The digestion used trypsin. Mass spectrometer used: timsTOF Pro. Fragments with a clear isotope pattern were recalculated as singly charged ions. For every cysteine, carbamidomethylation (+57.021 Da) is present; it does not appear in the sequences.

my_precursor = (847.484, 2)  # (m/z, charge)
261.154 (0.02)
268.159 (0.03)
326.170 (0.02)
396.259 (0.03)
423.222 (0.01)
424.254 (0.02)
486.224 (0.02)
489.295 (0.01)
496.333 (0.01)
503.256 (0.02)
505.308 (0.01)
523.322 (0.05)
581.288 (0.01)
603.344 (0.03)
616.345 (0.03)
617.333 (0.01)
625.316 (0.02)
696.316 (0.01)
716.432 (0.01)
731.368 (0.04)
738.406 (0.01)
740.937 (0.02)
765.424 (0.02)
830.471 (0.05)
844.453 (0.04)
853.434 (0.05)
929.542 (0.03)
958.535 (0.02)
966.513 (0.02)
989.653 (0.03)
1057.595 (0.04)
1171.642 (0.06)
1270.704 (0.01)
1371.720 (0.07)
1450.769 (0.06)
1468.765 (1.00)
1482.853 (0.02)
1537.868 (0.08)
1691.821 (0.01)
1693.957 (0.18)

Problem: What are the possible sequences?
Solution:
1. GVGPLVNQVNINALASK, probability 99%

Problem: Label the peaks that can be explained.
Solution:
396.259,a5
424.254,b5
489.295,y5
505.308,b6-H2O
523.322,b6
603.344,y6
716.432,y7
765.424,b8
830.471,y8
929.542,y9
1057.595,y10
1171.642,y11
1270.704,y12
1537.868,y15
1693.957,prec

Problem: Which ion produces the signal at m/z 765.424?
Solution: m/z 765.424 represents b8, namely the first 8 residues (GVGPLVNQ), charge 1+.

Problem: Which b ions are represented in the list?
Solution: b5, b6 and b8.